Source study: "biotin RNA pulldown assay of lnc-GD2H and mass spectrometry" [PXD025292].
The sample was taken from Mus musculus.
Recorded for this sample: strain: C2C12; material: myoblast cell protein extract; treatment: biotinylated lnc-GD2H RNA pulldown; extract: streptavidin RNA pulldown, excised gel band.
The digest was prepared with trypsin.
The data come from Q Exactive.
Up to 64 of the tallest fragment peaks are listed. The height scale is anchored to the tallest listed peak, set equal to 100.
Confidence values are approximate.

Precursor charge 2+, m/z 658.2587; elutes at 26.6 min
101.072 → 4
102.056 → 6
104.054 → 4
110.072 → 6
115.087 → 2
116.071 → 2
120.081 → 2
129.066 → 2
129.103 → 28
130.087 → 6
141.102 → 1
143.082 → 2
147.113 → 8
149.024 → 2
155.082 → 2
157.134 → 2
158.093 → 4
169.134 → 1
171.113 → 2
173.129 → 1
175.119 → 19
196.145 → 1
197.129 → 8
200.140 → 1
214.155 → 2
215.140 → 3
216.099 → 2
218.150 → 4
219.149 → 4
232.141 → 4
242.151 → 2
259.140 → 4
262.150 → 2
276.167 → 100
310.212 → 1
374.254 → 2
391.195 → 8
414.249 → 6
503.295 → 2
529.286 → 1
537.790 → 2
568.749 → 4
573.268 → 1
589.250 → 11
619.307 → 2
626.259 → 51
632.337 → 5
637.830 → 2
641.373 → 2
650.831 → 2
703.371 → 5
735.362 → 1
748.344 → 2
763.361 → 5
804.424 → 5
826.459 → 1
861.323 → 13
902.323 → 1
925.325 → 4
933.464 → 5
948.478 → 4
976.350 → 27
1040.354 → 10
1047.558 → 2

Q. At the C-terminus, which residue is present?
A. R = arginine.

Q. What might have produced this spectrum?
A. DC[+45.9877]M[+15.9949]RELDDTR - 99%

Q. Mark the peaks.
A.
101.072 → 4 ?
102.056 → 6 E immonium
104.054 → 4 M immonium
110.072 → 6 ?
115.087 → 2 ?
116.071 → 2 ?
120.081 → 2 ?
129.066 → 2 ?
129.103 → 28 ?
130.087 → 6 ?
141.102 → 1 ?
143.082 → 2 ?
147.113 → 8 ?
149.024 → 2 ?
155.082 → 2 ?
157.134 → 2 ?
158.093 → 4 y1-NH3
169.134 → 1 ?
171.113 → 2 ?
173.129 → 1 ?
175.119 → 19 y1
196.145 → 1 ?
197.129 → 8 ?
200.140 → 1 ?
214.155 → 2 ?
215.140 → 3 ?
216.099 → 2 ?
218.150 → 4 ?
219.149 → 4 ?
232.141 → 4 ?
242.151 → 2 ?
259.140 → 4 y2-NH3
262.150 → 2 ?
276.167 → 100 y2
310.212 → 1 ?
374.254 → 2 ?
391.195 → 8 y3
414.249 → 6 ?
503.295 → 2 ?
529.286 → 1 ?
537.790 → 2 ?
568.749 → 4 ?
573.268 → 1 ?
589.250 → 11 ?
619.307 → 2 y5
626.259 → 51 p-CH4SO++
632.337 → 5 ?
637.830 → 2 ?
641.373 → 2 ?
650.831 → 2 ?
703.371 → 5 ?
735.362 → 1 ?
748.344 → 2 y6
763.361 → 5 ?
804.424 → 5 ?
826.459 → 1 ?
861.323 → 13 b7-CH4SO
902.323 → 1 ?
925.325 → 4 b7
933.464 → 5 ?
948.478 → 4 ?
976.350 → 27 b8-CH4SO
1040.354 → 10 b8
1047.558 → 2 ?

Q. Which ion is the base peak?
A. m/z 276.167 is y2: the last 2 residues (TR), charge 1+.

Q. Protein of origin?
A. Myosin-9 (Myh9, Q8VDD5), residues 1649 to 1658.

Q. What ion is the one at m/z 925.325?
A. Identity of m/z 925.325: b7 - the first 7 residues (DCMRELD), charge 1+.